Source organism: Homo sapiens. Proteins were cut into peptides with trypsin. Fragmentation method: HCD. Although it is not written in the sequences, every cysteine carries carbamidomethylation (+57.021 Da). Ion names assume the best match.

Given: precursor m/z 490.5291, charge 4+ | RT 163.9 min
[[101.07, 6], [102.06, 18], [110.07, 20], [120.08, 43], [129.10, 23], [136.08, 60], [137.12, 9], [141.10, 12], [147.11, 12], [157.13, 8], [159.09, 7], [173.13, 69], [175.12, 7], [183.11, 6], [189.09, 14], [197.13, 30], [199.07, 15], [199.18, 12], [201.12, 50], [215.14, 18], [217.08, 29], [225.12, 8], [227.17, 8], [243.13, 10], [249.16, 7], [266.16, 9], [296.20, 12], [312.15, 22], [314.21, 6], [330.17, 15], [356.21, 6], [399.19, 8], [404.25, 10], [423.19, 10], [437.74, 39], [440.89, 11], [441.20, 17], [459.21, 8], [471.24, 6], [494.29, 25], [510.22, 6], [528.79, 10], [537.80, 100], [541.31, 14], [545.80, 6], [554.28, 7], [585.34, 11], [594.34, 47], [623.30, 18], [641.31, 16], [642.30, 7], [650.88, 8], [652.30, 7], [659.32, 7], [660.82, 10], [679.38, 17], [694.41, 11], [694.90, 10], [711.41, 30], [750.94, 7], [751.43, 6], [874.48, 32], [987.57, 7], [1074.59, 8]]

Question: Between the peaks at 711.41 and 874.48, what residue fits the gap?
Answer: The observed gap, 163.07, agrees with the residue mass of tyrosine (Y), 163.06.

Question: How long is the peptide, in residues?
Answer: Residues: 17.

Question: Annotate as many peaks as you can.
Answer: 147.11 -> y1; 404.25 -> y3; 541.31 -> y4; 711.41 -> y6; 356.21 -> y6²⁺; 874.48 -> y7; 437.74 -> y7²⁺; 987.57 -> y8; 494.29 -> y8²⁺; 1074.59 -> y9; 537.80 -> y9²⁺; 594.34 -> y10²⁺; 650.88 -> y11²⁺; 694.41 -> y12²⁺; 750.94 -> y13²⁺; 243.13 -> b2; 330.17 -> b3; 459.21 -> b4; 659.32 -> b6; 129.10 -> y1-H2O; 528.79 -> y9-H2O²⁺; 585.34 -> y10-H2O²⁺; 225.12 -> b2-H2O; 312.15 -> b3-H2O; 441.20 -> b4-H2O; 554.28 -> b5-H2O; 641.31 -> b6-H2O; 102.06 -> a1; 215.14 -> a2; 173.13 -> int. LS-CO; 183.11 -> int. LS-H2O; 189.09 -> int. SE-CO; 199.07 -> int. SE-H2O; 199.18 -> int. LL-CO; 201.12 -> int. LS; 217.08 -> int. SE; 227.17 -> int. LL; 266.16 -> int. HK; 296.20 -> int. LSL-H2O; 314.21 -> int. LSL; 110.07 -> imm(H); 136.08 -> imm(Y)

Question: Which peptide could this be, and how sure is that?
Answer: ELSELSLLSLYGIHKQ(+0.98)K (confidence 99%)

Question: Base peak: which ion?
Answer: At m/z 537.80: y9²⁺, corresponding to the last 9 residues (SLYGIHKQK), charge 2+.

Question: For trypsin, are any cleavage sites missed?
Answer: Missed sites: 1, after K15.

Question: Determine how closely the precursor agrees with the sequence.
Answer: Computed m/z 490.5254, giving +7.6 ppm error.

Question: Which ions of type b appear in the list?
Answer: b2, b3, b4 and b6.